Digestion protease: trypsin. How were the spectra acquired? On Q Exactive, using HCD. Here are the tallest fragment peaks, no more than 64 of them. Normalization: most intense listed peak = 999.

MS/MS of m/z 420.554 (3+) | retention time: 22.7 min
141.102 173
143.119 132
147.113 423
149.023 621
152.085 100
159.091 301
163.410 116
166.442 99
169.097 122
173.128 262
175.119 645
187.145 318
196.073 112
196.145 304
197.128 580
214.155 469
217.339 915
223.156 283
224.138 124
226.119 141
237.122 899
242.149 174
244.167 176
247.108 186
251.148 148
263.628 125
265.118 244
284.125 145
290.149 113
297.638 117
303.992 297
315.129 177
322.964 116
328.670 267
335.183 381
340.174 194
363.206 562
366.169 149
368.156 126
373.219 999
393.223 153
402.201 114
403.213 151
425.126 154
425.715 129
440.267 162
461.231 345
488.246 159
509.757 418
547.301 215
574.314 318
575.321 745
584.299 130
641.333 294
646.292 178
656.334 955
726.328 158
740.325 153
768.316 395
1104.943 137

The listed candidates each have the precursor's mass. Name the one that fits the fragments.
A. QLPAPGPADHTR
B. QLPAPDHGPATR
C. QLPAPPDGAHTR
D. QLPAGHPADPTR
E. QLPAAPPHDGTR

Option D: QLPAGHPADPTR.

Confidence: 99%
Peak assignments:
175.119 y1+
214.155 a2+
224.138 b2-H2O+
226.119 int. PAG
242.149 b2+
284.125 int. PAD
328.670 y6++
340.174 y10+++
373.219 y3+
425.715 y8++
461.231 y9++
488.246 y4+
509.757 y10++
656.334 y6+